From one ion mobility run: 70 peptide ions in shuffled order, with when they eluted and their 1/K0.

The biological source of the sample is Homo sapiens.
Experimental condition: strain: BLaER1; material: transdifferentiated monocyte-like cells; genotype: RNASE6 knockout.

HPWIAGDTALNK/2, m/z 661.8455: 30.7 min, 1/K0 0.959
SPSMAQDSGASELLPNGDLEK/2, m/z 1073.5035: 60.0 min, 1/K0 1.173
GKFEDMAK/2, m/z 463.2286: 9.2 min, 1/K0 0.785
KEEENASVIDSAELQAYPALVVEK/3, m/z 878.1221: 72.8 min, 1/K0 0.978
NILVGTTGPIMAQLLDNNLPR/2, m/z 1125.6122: 89.6 min, 1/K0 1.245
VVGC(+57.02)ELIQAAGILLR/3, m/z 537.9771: 89.2 min, 1/K0 0.821
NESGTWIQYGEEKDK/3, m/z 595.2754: 32.8 min, 1/K0 0.860
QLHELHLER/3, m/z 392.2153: 13.5 min, 1/K0 0.739
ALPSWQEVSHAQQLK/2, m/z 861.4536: 53.0 min, 1/K0 1.152
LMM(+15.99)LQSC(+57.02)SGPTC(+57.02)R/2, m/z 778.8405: 30.5 min, 1/K0 1.008
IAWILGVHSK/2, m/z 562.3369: 52.5 min, 1/K0 0.916
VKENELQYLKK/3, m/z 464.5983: 16.2 min, 1/K0 0.738
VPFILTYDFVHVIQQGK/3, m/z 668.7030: 87.0 min, 1/K0 0.917
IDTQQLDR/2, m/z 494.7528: 15.3 min, 1/K0 0.823
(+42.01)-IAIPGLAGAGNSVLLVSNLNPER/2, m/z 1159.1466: 91.7 min, 1/K0 1.404
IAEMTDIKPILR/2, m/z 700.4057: 52.8 min, 1/K0 1.023
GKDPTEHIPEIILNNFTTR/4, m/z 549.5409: 73.6 min, 1/K0 0.777
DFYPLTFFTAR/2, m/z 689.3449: 89.6 min, 1/K0 0.961
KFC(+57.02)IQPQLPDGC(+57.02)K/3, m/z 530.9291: 44.4 min, 1/K0 0.826
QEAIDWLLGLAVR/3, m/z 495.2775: 92.0 min, 1/K0 0.802
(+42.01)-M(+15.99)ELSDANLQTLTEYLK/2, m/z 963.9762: 90.5 min, 1/K0 1.164
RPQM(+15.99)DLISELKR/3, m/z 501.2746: 29.6 min, 1/K0 0.790
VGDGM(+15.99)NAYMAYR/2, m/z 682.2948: 29.1 min, 1/K0 0.949
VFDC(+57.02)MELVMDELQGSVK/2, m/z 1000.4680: 90.0 min, 1/K0 1.157
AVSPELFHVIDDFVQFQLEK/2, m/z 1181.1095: 93.9 min, 1/K0 1.277
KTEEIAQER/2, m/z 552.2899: 4.3 min, 1/K0 0.870
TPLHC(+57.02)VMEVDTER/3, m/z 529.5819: 35.2 min, 1/K0 0.778
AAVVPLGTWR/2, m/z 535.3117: 55.9 min, 1/K0 0.860
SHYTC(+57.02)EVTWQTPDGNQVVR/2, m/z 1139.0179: 45.9 min, 1/K0 1.199
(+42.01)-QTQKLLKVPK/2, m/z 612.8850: 12.2 min, 1/K0 0.975
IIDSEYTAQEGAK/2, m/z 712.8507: 21.8 min, 1/K0 0.975
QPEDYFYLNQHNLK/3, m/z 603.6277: 50.5 min, 1/K0 0.875
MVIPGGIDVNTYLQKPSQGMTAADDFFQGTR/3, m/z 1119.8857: 86.0 min, 1/K0 1.117
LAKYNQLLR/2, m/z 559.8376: 24.8 min, 1/K0 0.906
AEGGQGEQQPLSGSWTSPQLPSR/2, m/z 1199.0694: 61.2 min, 1/K0 1.231
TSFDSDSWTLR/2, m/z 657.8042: 56.6 min, 1/K0 0.943
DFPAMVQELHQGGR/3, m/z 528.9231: 58.9 min, 1/K0 0.785
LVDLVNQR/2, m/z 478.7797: 30.3 min, 1/K0 0.825
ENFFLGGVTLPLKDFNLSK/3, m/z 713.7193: 88.0 min, 1/K0 0.871
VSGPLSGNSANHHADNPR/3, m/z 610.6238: 7.5 min, 1/K0 0.882
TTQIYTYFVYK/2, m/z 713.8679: 68.2 min, 1/K0 0.969
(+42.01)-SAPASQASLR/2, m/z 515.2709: 15.9 min, 1/K0 0.853
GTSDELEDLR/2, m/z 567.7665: 32.6 min, 1/K0 0.878
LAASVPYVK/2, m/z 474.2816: 36.2 min, 1/K0 0.816
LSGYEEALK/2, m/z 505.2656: 27.1 min, 1/K0 0.839
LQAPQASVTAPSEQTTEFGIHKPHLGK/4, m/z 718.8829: 47.5 min, 1/K0 0.956
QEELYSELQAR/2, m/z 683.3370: 42.9 min, 1/K0 0.970
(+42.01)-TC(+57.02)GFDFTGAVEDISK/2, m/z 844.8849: 82.8 min, 1/K0 1.063
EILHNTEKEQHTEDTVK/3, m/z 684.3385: 7.9 min, 1/K0 0.940
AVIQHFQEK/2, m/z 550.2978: 10.6 min, 1/K0 0.909
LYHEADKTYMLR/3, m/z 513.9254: 22.6 min, 1/K0 0.822
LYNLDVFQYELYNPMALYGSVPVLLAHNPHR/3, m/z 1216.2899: 92.3 min, 1/K0 1.184
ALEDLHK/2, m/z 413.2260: 12.0 min, 1/K0 0.756
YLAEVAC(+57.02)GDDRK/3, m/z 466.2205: 15.0 min, 1/K0 0.755
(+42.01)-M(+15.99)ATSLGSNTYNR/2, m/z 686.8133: 14.8 min, 1/K0 0.982
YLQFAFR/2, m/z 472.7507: 59.5 min, 1/K0 0.785
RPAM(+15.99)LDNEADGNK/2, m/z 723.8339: 6.7 min, 1/K0 0.971
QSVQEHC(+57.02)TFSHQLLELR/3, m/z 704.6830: 45.6 min, 1/K0 0.919
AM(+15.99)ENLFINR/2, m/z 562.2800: 36.5 min, 1/K0 0.874
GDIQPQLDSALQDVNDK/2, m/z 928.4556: 62.6 min, 1/K0 1.111
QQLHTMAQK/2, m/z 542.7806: 4.8 min, 1/K0 0.856
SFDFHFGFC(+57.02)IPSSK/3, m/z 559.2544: 80.1 min, 1/K0 0.773
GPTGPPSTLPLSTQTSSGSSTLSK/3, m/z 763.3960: 51.0 min, 1/K0 0.938
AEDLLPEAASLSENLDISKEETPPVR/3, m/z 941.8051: 79.2 min, 1/K0 1.017
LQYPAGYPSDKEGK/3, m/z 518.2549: 23.2 min, 1/K0 0.773
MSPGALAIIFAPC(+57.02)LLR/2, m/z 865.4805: 92.6 min, 1/K0 1.091
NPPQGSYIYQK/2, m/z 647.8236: 20.3 min, 1/K0 0.950
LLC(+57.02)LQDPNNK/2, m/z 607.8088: 33.6 min, 1/K0 0.901
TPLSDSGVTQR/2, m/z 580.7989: 16.8 min, 1/K0 0.872
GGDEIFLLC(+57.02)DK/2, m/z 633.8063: 66.3 min, 1/K0 0.927